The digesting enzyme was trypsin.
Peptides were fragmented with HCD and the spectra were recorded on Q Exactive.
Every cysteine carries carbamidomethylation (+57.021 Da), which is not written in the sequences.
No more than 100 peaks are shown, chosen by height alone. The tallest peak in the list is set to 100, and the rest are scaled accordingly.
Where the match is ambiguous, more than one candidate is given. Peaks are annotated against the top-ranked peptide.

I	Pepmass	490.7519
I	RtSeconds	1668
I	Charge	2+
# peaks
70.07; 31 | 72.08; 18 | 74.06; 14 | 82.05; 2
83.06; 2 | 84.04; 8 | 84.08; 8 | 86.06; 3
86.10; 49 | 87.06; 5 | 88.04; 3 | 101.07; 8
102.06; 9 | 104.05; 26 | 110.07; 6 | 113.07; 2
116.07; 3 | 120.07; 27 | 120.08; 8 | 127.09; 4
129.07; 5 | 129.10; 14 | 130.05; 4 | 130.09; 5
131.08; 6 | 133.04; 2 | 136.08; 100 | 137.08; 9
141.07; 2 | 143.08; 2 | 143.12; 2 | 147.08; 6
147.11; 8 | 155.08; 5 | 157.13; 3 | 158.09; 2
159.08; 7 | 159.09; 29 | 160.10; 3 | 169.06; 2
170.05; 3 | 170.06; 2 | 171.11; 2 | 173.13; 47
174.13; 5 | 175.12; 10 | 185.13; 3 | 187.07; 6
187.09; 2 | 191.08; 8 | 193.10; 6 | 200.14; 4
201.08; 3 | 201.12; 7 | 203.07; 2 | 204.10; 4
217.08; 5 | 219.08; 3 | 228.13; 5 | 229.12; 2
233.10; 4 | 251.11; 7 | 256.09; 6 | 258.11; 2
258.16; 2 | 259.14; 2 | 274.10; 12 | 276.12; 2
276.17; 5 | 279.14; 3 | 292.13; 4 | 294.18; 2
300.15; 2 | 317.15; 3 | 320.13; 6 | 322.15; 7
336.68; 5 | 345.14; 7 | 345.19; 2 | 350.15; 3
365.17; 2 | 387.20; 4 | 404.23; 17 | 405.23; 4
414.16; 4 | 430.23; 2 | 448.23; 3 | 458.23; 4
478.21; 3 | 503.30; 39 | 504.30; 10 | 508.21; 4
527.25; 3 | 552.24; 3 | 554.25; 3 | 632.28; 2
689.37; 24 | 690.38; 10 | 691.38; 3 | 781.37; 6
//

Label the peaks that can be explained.
| m/z | ion |
|---|---|
| 175.12 | y1 +R |
| 276.17 | y2 +T |
| 404.23 | y3 +Q |
| 503.30 | y4 +V |
| 689.37 | y5 +W |
| 129.07 | b2 +AG |
| 292.13 | b3 +Y |
| 478.21 | b4 +W |
| 158.09 | y1-NH3 |
| 259.14 | y2-NH3 |
| 387.20 | y3-NH3 |
| 336.68 | y5-NH3²⁺ |
| 101.07 | a2 |
| 72.08 | immonium V |
| 74.06 | immonium T |
| 84.04 | immonium Q-NH3 |
| 136.08 | immonium Y |
| 159.09 | immonium W |
| 137.08 | immonium Y isotope |
| 160.10 | immonium W isotope |
| 405.23 | y3 isotope |
| 504.30 | y4 isotope |
| 690.38 | y5 isotope |
| 691.38 | y5 2nd isotope |

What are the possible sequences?
AGYWVQTR, firm

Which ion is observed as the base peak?
Peak at m/z 136.08, assigned immonium Y: the immonium ion of tyrosine.